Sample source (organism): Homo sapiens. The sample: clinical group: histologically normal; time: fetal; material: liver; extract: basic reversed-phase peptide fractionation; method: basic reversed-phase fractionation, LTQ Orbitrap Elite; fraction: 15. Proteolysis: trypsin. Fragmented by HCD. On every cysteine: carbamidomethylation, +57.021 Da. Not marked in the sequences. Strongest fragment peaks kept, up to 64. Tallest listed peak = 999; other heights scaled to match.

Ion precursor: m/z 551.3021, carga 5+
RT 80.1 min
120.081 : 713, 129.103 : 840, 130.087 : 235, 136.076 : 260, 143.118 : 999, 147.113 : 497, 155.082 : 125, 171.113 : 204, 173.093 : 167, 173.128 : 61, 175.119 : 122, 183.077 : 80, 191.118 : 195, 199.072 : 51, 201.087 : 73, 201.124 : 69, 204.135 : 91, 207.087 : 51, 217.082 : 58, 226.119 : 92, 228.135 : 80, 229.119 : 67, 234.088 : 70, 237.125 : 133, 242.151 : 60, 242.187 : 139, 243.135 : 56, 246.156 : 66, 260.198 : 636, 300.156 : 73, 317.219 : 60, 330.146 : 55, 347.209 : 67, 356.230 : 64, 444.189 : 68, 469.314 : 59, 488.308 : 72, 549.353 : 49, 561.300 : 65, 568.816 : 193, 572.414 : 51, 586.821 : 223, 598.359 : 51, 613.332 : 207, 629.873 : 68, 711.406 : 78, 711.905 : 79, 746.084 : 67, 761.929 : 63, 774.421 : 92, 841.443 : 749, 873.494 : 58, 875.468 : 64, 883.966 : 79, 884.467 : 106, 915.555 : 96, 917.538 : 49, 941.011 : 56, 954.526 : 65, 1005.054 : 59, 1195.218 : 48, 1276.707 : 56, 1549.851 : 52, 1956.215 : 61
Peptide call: GLEAFGGLKLEDTYTNKDLDKALLK
ID confidence: fairly confident, 90%
Elemental formula: C124H202N30O40
From protein: Hydroxymethylglutaryl-CoA synthase, mitochondrial (HMGCS2, P54868)
Organism: Homo sapiens
Annotation:
- imm F, 120.08
- y(1)-18, 129.10
- y(1)-17, 130.09
- imm Y, 136.08
- a(2), 143.12
- y(1), 147.11
- b(2), 171.11
- internal EA-28, 173.09
- internal EA-18, 183.08
- internal DT-18, 199.07
- internal EA, 201.09
- internal DL-28, 201.12
- internal DT, 217.08
- internal GGL, 228.14
- internal DL, 229.12
- y(2)-18, 242.19
- internal LE, 243.14
- y(2), 260.20
- b(3), 300.16
- internal GGLK, 356.23
- y(5), 572.41
- y(11)^2+, 629.87
- y(12)^2+, 711.41
- y(12)^2+ isotope, 711.91
- y(13)^2+, 761.93
- y(15)^2+, 883.97
- y(15)^2+ isotope, 884.47
- y(8), 915.56